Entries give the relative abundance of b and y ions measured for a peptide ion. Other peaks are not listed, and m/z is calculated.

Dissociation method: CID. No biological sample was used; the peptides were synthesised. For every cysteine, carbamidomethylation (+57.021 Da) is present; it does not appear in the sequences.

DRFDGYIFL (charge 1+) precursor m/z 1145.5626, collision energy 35
1030.536 999 y8
534.231 529 b4
1014.468 220 b8
419.204 90 b3
754.315 90 b6
867.400 50 b7
727.366 30 y6
591.252 20 b5
874.435 10 y7

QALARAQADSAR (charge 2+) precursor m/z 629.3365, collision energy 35
925.485 999 b9
333.188 753 y3
611.362 230 b6
718.348 184 y7
1083.554 92 b11
519.252 61 y5
448.215 46 y4
647.311 46 y6
313.187 31 b3
529.789 31 y10 2+
540.325 31 b5
739.421 31 b7
810.458 31 b8
1012.517 31 b10
473.247 15 y9 2+
565.307 15 y11 2+

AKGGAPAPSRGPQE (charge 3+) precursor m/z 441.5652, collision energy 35
385.693 999 y7 2+
553.309 719 b7
430.193 669 y4
588.318 519 b13 2+
277.158 270 b7 2+
241.640 180 b6 2+
770.379 170 y7
148.060 140 y1
475.762 80 b11 2+
524.288 50 b12 2+
562.278 50 y12 2+
673.326 50 y6
325.685 40 b8 2+
369.201 40 b9 2+
373.172 40 y3
586.294 40 y5
385.219 30 b5
469.738 30 y9 2+
482.272 30 b6
533.767 30 y11 2+
129.084 20 b3 2+
200.139 20 b2
447.251 20 b10 2+
505.257 20 y10 2+
626.326 20 y13 2+
257.161 10 b3
314.182 10 b4

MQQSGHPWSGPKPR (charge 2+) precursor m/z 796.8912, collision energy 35
924.505 999 y8
669.277 410 b6
641.373 290 y6
554.341 100 y5
667.342 90 y12 2+
952.409 90 b8
1118.585 90 y10
766.330 70 b7
827.452 70 y7
1061.564 70 y9
1205.617 70 y11
1039.441 50 b9
1321.611 50 b12
1333.676 50 y12
497.319 40 y4
272.172 30 y2
603.312 30 y11 2+
731.371 30 y13 2+
1096.463 30 b10
260.106 20 b2
388.165 20 b3
400.267 20 y3
597.261 20 b11 2+
709.835 20 b13 2+
532.218 10 b5
559.796 10 y10 2+

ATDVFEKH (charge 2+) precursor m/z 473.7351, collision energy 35
560.283 999 y4
387.187 908 b4
774.378 654 y6
438.217 545 y7 2+
156.077 509 y1
659.351 400 y5
288.119 381 b3
663.298 254 b6
284.172 236 y2
413.214 182 y3
173.092 145 b2
330.179 109 y5 2+
534.256 91 b5
791.393 73 b7
280.645 36 y4 2+
396.200 36 b7 2+

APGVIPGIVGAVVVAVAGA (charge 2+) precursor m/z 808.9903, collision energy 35
1179.710 999 y14
438.271 583 b5
1031.625 416 b12
1229.762 416 b14
1130.693 333 b13
1300.799 333 b15
586.356 250 y7
705.429 250 b8
388.219 167 y5
487.287 167 y6
685.424 167 y8
756.461 167 y9
912.551 167 y11
932.556 167 b11
1292.794 167 y15
325.187 83 b4
861.519 83 b10

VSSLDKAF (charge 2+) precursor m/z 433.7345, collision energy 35
680.361 999 y6
187.108 330 b2
767.393 300 y7
340.684 100 y6 2+
384.200 90 y7 2+

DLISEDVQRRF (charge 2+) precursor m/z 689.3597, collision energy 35
631.846 999 y10 2+
353.211 250 y5 2+
558.277 200 b5
606.347 170 y4
410.725 110 y6 2+
705.415 100 y5
229.118 50 b2
518.762 50 y8 2+
575.304 40 y9 2+
673.304 40 b6
322.187 20 y2
342.202 20 b3
429.234 20 b4
528.770 20 b9 2+
820.442 20 y6
1056.532 20 b9
475.246 10 y7 2+